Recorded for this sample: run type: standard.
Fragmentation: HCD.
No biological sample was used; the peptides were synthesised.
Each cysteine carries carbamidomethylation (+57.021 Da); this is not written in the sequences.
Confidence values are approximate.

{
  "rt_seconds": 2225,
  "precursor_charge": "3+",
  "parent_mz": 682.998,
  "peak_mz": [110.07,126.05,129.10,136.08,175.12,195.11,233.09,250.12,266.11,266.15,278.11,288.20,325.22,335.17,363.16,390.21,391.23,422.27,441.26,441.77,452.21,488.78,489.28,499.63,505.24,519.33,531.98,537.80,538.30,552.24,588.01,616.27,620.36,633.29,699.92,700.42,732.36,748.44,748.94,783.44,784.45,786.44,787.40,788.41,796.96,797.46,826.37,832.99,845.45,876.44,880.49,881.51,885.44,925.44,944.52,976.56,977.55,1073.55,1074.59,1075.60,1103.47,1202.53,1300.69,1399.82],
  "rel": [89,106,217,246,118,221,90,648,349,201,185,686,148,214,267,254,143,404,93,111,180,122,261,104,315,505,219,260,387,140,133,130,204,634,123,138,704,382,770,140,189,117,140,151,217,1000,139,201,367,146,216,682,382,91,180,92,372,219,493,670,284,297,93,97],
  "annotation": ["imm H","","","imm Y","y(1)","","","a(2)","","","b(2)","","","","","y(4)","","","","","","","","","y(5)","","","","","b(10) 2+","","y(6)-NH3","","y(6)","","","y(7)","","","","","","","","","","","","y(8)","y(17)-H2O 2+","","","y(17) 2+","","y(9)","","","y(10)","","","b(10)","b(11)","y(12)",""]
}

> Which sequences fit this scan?
NYSSGTHNIEVIVQDSAGR, 0.99